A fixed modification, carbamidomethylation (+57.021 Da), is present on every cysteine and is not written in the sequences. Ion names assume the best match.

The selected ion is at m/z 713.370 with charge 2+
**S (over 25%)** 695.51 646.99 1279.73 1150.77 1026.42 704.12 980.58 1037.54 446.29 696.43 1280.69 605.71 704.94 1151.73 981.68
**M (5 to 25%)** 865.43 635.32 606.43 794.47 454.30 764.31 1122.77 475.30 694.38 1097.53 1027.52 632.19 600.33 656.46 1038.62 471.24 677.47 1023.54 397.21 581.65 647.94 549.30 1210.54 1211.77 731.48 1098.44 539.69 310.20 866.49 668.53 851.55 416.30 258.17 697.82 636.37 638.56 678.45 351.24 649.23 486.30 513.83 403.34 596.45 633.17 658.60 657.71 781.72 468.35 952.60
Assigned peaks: [(446.29, "y4"), (731.48, "y7"), (1023.54, "y9"), (403.34, "b3"), (695.51, "b5"), (794.47, "b6"), (851.55, "b7"), (980.58, "b8"), (1037.54, "b9"), (1150.77, "b10"), (1279.73, "b11"), (258.17, "y2-H2O"), (549.30, "b4-NH3"), (677.47, "b5-H2O"), (704.12, "prec-H2O++"), (696.43, "b5 M+1"), (981.68, "b8 M+1"), (1038.62, "b9 M+1"), (1151.73, "b10 M+1"), (1280.69, "b11 M+1")]
Top hit: FVRYEVGEGIEK
How sure: 99%
Elemental formula: C65H100N16O20
Calculated mass: 1424.7300 Da
Cleavages seen: 8 of 11
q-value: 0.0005
Observed mass: 1424.725 Da

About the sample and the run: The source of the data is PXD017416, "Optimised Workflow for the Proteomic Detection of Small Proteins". The analysed material came from Bacillus subtilis subsp. subtilis str. 168. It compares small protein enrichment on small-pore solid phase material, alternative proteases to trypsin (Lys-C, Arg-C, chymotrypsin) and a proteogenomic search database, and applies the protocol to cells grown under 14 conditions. Sample conditions: strain: 168 trp+; material: cells (intracellular proteins); extract: Lys-C digest; method: LTQ Orbitrap Elite, CID. Proteins were proteolysed with trypsin. The technique used to fragment the peptides was CID. MS2 resolution: low (0.5 m/z tolerance).